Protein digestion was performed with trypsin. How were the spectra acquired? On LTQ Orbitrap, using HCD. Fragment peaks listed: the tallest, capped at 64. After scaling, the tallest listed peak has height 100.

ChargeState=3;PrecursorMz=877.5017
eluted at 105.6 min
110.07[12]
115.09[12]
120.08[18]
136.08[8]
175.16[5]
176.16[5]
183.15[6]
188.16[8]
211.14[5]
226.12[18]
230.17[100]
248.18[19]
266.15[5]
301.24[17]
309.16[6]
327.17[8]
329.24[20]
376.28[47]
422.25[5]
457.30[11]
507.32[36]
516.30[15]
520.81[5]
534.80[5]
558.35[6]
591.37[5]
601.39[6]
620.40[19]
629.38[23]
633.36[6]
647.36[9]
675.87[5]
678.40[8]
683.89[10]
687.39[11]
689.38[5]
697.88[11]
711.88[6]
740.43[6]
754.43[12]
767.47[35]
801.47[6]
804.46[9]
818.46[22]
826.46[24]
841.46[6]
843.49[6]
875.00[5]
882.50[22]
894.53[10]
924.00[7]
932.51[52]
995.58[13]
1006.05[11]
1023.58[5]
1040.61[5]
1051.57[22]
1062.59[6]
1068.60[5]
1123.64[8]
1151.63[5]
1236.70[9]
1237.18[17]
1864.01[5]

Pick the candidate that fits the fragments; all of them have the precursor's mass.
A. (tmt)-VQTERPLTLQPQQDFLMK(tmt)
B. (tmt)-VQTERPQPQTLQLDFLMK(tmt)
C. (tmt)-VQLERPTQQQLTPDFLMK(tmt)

Answer: B
Matched b and y ions per candidate: 17 for A, 25 for B and 14 for C.

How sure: 99%
Peak assignments: 230.17 (intact tag); 932.51 (b14(2+)); 376.28 (y1); 507.32 (y2); 767.47 (y4); 826.46 (b5-NH3); 1051.57 (b7-NH3); 818.46 (b12(2+)); 882.50 (y5); 329.24 (b1); 620.40 (y3); 226.12 (internal-PQ); 120.08 (imm(F)); 301.24 (a1); 995.58 (y6); 754.43 (b11(2+)); 697.88 (b10(2+)); 457.30 (b2); 1006.05 (b15(2+)); 687.39 (b4); 647.36 (b9(2+)); 1123.64 (y7); 327.17 (internal-PQT); 924.00 (b14-NH3(2+)); 843.49 (b5); 309.16 (internal-PQT-H2O); 558.35 (b3); 1062.59 (b16(2+)); 1068.60 (b7); 875.00 (b13(2+)); 1040.61 (a7); 1864.01 (b14); 422.25 (b5(2+)); 689.38 (b10-NH3(2+)); 1151.63 (y17(2+)); 534.80 (b7(2+))
Apparently also in the isolation window: (tmt)-TGQIPPAPIMYENFYSSQK(tmt) (3+, m/z 877.13): 516.30 (b3); 591.37 (y3); 629.38 (b4); 678.40 (y4); 841.46 (y5); 894.53 (b7)